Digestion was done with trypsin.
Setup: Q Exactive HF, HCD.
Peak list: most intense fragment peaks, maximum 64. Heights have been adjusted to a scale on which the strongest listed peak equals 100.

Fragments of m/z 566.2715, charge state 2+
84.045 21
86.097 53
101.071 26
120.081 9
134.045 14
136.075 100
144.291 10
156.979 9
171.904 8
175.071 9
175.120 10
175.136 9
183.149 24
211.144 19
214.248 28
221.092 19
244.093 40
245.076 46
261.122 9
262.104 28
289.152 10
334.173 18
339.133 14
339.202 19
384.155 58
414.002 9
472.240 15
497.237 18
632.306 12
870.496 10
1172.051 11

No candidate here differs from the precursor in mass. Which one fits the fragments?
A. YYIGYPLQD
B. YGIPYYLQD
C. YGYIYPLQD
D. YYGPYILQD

C
Matches (b and y ions) = 4 for A, 4 for B, 6 for C and 3 for D.

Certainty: 99%
Ions assigned: {"Q-NH3 immonium": 84.045, "L/I immonium": 86.097, "Q immonium": 101.071, "y1": 134.045, "Y immonium": 136.075, "internal PL-CO": 183.149, "internal PL": 211.144, "b2": 221.092, "y2-H2O": 244.093, "y2-NH3": 245.076, "internal YP": 261.122, "y2": 262.104, "internal GYI": 334.173, "internal PLQ": 339.202, "b3": 384.155, "y4": 472.240, "b4": 497.237}